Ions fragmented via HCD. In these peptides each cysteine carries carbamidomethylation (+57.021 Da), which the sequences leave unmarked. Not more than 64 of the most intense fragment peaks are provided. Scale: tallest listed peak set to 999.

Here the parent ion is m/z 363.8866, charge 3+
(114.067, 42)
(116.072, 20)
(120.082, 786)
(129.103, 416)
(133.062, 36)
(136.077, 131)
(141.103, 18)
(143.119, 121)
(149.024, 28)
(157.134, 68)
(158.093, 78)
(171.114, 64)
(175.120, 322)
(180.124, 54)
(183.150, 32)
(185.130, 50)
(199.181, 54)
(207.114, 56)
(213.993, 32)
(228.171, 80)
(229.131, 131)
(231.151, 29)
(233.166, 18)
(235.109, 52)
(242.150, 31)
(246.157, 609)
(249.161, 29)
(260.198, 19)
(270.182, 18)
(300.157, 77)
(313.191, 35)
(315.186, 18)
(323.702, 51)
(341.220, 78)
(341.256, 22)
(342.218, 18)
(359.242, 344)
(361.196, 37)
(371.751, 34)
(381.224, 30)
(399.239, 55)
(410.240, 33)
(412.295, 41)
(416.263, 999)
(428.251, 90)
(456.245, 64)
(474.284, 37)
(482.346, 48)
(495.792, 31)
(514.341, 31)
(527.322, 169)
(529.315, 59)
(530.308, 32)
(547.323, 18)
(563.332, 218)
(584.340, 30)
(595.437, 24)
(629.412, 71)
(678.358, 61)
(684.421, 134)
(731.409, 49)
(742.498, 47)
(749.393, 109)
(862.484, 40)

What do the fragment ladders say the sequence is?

Precursor at m/z 363.8866 and 3+, hence neutral mass 1088.638 Da.

y ions in order from the C-terminus, measured from water plus a proton (19.018):
y1 175.120: +156.102 = R
y2 246.157: +71.037 = A
y3 359.242: +113.085 = L/I
y4 416.263: +57.021 = G
y5 563.332: +147.069 = F
y6 678.358: +115.026 = D
y7 749.393: +71.035 = A
y8 862.484: +113.091 = L/I
Intact peptide (MH+) less the final y ion: 227.16 = a gap, perhaps K + V

From the N-terminus, the b series, with one proton (1.007) as its origin:
b2 228.171: +227.164 = a gap, perhaps K + V
b3 341.256: +113.085 = L/I
b4 412.295: +71.039 = A
b5 527.322: +115.027 = D
b7 731.409: +204.087 = a gap, perhaps F + G
(MH+ - H2O) less the final b ion: 340.23 = a stretch of undetermined residues

From these steps alone: (227.164 Da)LADFGLAR. Read L as L or I.

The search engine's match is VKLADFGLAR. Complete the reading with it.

- VK: calculated 227.163, observed 227.164
Its calculated mass is 1088.634 Da, and the precursor gives 1088.638.

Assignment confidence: 0.90
Other contenders: VKIADFGLAR, 0.10
Assigned peaks for the first candidate: imm F 120.082; int. GL-CO 143.119; int. LA-CO 157.134; y1-NH3 158.093; int. GL 171.114; y1 175.120; y3^2 180.124; int. LA 185.130; b2 228.171; y2-NH3 229.131; int. GLA 242.150; y2 246.157; int. LAD 300.157; b3 341.256; y3-NH3 342.218; y3 359.242; y4-NH3 399.239; b4 412.295; y4 416.263; int. KLAD 428.251; y9^2 495.792; b5 527.322; y5 563.332; y6 678.358; b7 731.409; y7 749.393; y8 862.484